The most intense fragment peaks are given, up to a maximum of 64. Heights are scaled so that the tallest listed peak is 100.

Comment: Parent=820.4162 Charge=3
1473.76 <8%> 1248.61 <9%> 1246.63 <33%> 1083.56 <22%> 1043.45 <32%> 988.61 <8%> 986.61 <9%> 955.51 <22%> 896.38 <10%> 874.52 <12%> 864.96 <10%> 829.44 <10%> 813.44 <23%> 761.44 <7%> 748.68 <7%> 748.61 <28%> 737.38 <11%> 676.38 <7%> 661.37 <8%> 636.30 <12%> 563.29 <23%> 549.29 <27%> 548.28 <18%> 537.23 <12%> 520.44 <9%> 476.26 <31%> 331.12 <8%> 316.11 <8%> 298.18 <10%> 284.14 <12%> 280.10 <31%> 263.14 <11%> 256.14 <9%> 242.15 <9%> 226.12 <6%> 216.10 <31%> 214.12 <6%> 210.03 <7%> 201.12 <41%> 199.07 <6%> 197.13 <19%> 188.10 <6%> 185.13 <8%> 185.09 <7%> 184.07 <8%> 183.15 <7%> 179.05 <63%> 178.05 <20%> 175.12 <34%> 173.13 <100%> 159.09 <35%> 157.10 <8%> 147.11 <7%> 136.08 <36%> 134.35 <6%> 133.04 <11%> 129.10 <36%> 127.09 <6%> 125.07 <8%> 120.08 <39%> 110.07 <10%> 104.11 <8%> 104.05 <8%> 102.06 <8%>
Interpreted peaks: y1 = 175.12 | y4 = 476.26 | y5 = 563.29 | y6 = 676.38 | y7 = 813.44 | y9 = 955.51 | y10 = 1083.56 | y11 = 1246.63 | y14 = 1473.76 | y14^2 = 737.38 | y16^2 = 829.44 | y17^2 = 864.96 | b2 = 201.12 | a2 = 173.13 | internal-SP = 185.09 | internal-AL = 185.13 | internal-NT-CO = 188.10 | internal-AAA = 214.12 | internal-NT = 216.10 | internal-ALG = 242.15 | internal-VY = 263.14 | internal-LSP = 298.18 | internal-DEA = 316.11 | internal-NTD = 331.12 | imm(E) = 102.06 | imm(H) = 110.07 | imm(F) = 120.08 | imm(Y) = 136.08
Hits:
- SINTDEAAALGAVYQAAHLSPGFR (99%)
Chemical formula: C108H167N31O35
Calculated monoisotopic mass: 2458.2241 Da
Precursor error: +1.1 ppm
Share of listed intensity explained: 52%
Bonds covered: 12 of 23
Neutral mass: 2458.227 Da
Likely interfering peptide: GVIDNVFEMVC[Carbamidomethyl]TEK (2+, m/z 820.89): y1 = 147.11 | b2 = 157.10 | y4 = 537.23 | y5 = 636.30 | y7 = 896.38 | y8 = 1043.45

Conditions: The sample was sourced from Macrostomum lignano. The sample: strain: DV1; material: tail tissue; extract: deglycosylated. The sample was digested using trypsin. How were the spectra acquired? On Q Exactive, using HCD.